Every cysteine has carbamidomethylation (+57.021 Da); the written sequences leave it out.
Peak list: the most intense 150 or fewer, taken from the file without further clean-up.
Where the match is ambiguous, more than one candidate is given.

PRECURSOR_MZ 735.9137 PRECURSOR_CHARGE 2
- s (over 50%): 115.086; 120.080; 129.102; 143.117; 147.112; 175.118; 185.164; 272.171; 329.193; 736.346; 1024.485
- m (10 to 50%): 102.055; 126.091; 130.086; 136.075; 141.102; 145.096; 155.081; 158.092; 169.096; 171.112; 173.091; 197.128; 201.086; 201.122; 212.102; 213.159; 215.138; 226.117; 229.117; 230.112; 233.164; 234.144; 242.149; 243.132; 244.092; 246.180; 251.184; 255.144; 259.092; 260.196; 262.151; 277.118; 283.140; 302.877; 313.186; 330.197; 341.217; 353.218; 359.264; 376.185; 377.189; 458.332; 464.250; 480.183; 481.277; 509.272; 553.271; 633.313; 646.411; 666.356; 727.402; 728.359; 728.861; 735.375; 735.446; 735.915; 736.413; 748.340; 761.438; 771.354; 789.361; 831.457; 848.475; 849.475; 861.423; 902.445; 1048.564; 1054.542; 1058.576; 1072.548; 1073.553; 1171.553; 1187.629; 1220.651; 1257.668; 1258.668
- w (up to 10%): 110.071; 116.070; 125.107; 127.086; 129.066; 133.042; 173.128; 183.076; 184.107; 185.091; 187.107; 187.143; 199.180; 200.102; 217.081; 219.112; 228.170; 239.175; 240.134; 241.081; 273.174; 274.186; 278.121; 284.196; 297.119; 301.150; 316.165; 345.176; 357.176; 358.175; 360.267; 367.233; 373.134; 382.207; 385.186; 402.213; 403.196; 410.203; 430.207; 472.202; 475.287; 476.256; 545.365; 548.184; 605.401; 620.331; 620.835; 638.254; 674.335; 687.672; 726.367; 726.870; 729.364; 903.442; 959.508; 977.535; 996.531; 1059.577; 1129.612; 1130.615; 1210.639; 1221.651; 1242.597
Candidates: no reliable match
Observed mass: 1469.813 Da

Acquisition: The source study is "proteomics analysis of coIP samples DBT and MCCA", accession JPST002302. Material from Mus musculus was analysed. Recorded for this sample: genotype: wild type; treatment: anti-MCCA antibody pull-down. enzyme=trypsin. How were the spectra acquired? On Q Exactive, using HCD.